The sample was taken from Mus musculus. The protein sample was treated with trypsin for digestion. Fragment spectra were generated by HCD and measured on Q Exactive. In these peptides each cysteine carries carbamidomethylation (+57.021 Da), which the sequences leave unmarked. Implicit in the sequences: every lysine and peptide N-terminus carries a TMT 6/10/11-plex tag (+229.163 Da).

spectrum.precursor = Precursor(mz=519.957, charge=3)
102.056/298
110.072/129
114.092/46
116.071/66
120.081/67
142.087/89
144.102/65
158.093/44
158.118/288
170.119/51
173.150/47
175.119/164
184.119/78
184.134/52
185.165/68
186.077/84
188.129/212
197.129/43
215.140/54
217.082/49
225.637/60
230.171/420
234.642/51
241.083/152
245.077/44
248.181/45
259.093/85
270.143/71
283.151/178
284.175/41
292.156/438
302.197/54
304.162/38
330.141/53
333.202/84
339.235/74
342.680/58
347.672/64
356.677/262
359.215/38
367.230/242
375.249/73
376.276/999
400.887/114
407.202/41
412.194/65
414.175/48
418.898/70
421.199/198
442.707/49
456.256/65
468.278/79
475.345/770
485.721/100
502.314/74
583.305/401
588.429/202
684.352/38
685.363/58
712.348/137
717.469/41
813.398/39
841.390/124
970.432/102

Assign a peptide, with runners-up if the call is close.
* HTDQ(deam)EELVK	very high, 99%

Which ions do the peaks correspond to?
102.06 = immonium E, 110.07 = immonium H, 184.12 = b1^2+, 217.08 = int TD, 225.64 = b2-18^2+, 230.17 = tag ion, 234.64 = b2^2+, 241.08 = int Q(deam)E-18, 245.08 = int DQ(deam), 259.09 = int Q(deam)E, 283.15 = b3-18^2+, 292.16 = b3^2+, 339.24 = a1, 347.67 = b4-18^2+, 356.68 = b4^2+, 367.23 = b1, 376.28 = y1, 412.19 = b5-18^2+, 421.20 = b5^2+, 468.28 = b2, 475.35 = y2, 485.72 = b6^2+, 583.31 = b3, 588.43 = y3, 684.35 = a4, 712.35 = b4, 717.47 = y4, 813.40 = a5, 841.39 = b5, 970.43 = b6

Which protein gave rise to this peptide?
Collagen alpha-3(VI) chain (Col6a3, E9PWQ3), residues 1369 to 1377.

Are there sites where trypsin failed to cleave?
Count: 0.

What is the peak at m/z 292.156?
What appears at m/z 292.156 is b3^2+, namely the first 3 residues (HTD), charge 2+.